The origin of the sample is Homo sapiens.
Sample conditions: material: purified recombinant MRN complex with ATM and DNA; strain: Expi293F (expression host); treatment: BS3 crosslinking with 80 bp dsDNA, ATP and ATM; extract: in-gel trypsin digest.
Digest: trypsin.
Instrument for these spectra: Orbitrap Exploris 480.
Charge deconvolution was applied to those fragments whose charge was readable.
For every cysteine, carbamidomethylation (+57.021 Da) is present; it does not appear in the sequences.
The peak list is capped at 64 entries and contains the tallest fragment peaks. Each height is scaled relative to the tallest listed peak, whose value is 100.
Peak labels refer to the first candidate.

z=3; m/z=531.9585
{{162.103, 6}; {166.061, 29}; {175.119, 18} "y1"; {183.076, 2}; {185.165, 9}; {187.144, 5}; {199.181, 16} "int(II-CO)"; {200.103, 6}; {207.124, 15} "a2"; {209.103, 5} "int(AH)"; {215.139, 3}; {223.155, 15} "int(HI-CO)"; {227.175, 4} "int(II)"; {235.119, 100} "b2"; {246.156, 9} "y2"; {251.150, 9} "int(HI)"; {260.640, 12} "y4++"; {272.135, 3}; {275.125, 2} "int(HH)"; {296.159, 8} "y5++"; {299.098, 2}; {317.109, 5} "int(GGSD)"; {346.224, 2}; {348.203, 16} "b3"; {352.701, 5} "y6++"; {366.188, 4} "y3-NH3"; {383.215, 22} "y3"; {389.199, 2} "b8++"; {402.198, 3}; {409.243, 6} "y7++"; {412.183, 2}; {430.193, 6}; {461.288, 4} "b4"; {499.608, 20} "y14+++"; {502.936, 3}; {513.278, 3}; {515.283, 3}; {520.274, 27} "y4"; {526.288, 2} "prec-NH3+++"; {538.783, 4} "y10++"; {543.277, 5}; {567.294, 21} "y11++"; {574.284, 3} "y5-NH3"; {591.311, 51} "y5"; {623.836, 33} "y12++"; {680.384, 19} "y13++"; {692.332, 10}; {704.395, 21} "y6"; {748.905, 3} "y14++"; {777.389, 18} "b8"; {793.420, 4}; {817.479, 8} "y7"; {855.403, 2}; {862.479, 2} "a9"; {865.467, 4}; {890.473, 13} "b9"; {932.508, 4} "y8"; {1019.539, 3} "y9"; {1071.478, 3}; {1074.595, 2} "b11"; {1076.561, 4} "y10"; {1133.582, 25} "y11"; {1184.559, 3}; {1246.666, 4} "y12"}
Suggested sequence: PHIIGGSDLIAHHAR
Confidence: high, 99%
Formula: C70H112N24O19 | Monoisotopic mass: 1592.8536 Da | Precursor mass error: +0.1 ppm | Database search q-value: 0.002 | Protein match: Nibrin (NBN, O60934) | Protein positions: 700-714 | Measured neutral mass: 1592.854 Da | Specificity: one end was not made by the enzyme | Order taken from the database: none